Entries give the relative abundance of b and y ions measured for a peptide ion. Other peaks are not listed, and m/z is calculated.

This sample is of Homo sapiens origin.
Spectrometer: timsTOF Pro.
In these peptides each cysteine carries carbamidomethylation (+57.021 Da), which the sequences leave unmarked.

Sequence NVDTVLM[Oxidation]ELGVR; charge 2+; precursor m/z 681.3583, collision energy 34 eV
274.187 336 y2
329.146 351 b3
331.209 331 y3
430.193 178 b4
444.293 366 y4
529.262 114 b5
573.336 371 y5
642.346 356 b6
720.371 480 y6
789.381 69 b7
833.455 999 y7
918.424 134 b8
932.523 282 y8
1031.508 124 b9
1033.571 336 y9
1148.598 287 y10

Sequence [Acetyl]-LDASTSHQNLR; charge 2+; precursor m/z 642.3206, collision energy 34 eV
271.129 689 b2
288.203 230 y2
342.166 460 b3
402.246 360 y3
429.198 549 b4
530.305 639 y4
667.363 999 y5
754.337 849 b7
754.395 659 y6
855.443 470 y7
942.475 400 y8
1013.512 370 y9
1109.522 110 b10
1128.539 969 y10

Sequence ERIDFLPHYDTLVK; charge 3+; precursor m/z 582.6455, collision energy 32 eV
246.181 438 y2
399.235 487 b3
460.313 421 y4
486.761 429 y8++
504.767 999 b8++
514.262 768 b4
575.340 339 y5
643.812 380 b10++
661.330 380 b5
674.351 553 y11++
694.336 512 b11++
738.403 503 y6
774.414 190 b6
871.467 281 b7
875.462 314 y7
972.515 339 y8
1008.526 421 b8

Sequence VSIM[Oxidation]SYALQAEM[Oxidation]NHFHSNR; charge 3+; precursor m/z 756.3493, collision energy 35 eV
376.194 480 y3
513.253 431 y4
529.733 901 y8++
629.773 470 y10++
660.321 509 y5
693.802 490 y11++
750.344 656 y12++
785.863 411 y13++
867.394 284 y14++
910.910 999 y15++
911.423 421 y7
984.428 304 y16++
1009.502 529 b9
1258.538 235 y10

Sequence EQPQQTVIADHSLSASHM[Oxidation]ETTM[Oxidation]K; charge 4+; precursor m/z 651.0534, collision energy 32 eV
258.108 592 b2
355.161 230 b3
395.196 265 y3
455.194 999 y7++
496.244 424 y4
534.228 742 y9++
577.744 707 y10++
625.286 398 y5
634.286 539 y11++
677.802 424 y12++
712.326 592 b6
746.332 300 y13++
767.878 566 b14++
772.322 239 y6
803.845 106 y14++
839.364 628 y15++
895.906 407 y16++
909.380 433 y7
924.479 424 b8
945.440 637 y17++
995.964 566 y18++
996.412 416 y8
1059.993 362 y19++
1067.450 195 y9
1124.023 469 y20++
1154.482 460 y10

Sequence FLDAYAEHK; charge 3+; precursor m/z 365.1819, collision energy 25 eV
284.172 463 y2
376.187 309 b3
413.214 999 y3
417.193 288 y7++
484.251 505 y4
647.315 381 y5
718.352 227 y6
833.379 299 y7

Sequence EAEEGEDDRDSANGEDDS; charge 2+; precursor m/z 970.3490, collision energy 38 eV
221.077 999 y2
330.130 666 b3
336.104 351 y3
459.172 287 b4
465.146 305 y4
516.194 185 b5
522.168 472 y5
636.211 805 y6
645.236 620 b6
707.248 592 y7
760.263 111 b7
794.280 583 y8
875.290 462 b8
909.307 509 y9
1031.391 278 b9
1065.408 537 y10
1146.418 204 b10
1233.450 102 b11
1295.462 398 y12
1304.487 574 b12
1424.504 796 y13
1481.526 111 y14
1610.568 592 y15